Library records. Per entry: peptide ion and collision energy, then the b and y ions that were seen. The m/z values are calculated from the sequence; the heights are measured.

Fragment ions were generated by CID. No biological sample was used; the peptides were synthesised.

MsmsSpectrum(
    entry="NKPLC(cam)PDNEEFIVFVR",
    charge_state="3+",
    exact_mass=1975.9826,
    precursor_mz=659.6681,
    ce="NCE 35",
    masses=[211.132,227.145,243.145,274.187,307.160,317.208,355.686,390.742,413.200,421.256,453.282,455.263,470.221,519.785,520.324,534.743,576.806,599.264,613.313,633.408,634.320,672.798,682.846,710.365,729.340,762.861,778.874,780.477,819.403,825.392,852.409,867.930,901.943,909.519,931.977,939.435,1038.562,1068.478,1152.605,1197.521,1344.589,1364.684],
    heights=[20,20,80,80,10,20,10,80,30,570,80,30,30,30,1000,210,80,500,440,700,220,100,460,10,570,120,300,660,40,120,120,950,120,310,20,60,40,80,20,50,20,20],
    assignment=["y3++","b4++","b2+","y2+","b5++","y5++","b6++","y6++","b7++","y3+","b4+","y7++","b8++","y8++","y4+","b9++","y9++","b10++","b5+","y5+","y10++","b11++","y11++","b6+","b12++","y12++","b13++","y6+","y13++","b7+","b14++","y14++","b15++","y7+","y15++","b8+","y8+","b9+","y9+","b10+","b11+","y11+"]
)

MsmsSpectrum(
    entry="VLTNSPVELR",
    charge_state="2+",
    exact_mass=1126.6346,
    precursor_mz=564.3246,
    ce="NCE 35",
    masses=[175.119,213.160,288.203,314.207,417.246,428.250,458.248,515.282,516.314,613.367,700.399,711.404,814.442,840.446,915.489,953.530],
    heights=[30,260,180,130,80,60,480,310,60,600,350,30,290,70,1000,30],
    assignment=["y1+","b2+","y2+","b3+","y3+","b4+","y8++","b5+","y4+","y5+","y6+","b7+","y7+","b8+","y8+","b9+"]
)

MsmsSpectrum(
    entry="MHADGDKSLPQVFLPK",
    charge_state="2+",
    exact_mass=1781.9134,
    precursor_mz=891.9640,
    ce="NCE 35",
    masses=[269.107,340.144,357.250,455.171,471.295,504.318,512.192,526.745,578.858,590.774,603.386,627.219,640.309,664.882,713.843,731.445,755.314,757.914,770.385,818.911,826.444,828.498,842.346,941.582,955.430,1028.614,1052.483,1156.709,1180.542,1271.736,1279.610,1328.757,1426.678,1443.784,1514.821,1539.762,1636.815],
    heights=[112,79,157,180,34,169,34,11,11,79,79,371,157,112,483,45,247,528,719,180,270,921,101,191,641,449,34,382,146,157,270,416,247,157,225,1000,22],
    assignment=["b2+","b3+","y3+","b4+","y8++","y4+","b5+","b10++","y10++","b11++","y5+","b6+","b12++","y12++","b13++","y6+","b7+","y14++","b14++","b15++","y15++","y7+","b8+","y8+","b9+","y9+","b10+","y10+","b11+","y11+","b12+","y12+","b13+","y13+","y14+","b14+","b15+"]
)

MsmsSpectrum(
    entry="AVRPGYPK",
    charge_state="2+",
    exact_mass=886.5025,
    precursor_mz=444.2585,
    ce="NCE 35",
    masses=[147.113,171.113,244.166,322.679,327.214,359.206,371.206,407.229,408.740,424.267,481.288,561.303,644.352,717.404],
    heights=[20,10,320,50,130,30,110,10,20,10,20,150,1000,50],
    assignment=["y1+","b2+","y2+","b6++","b3+","y6++","b7++","y3+","y7++","b4+","b5+","y5+","b6+","y6+"]
)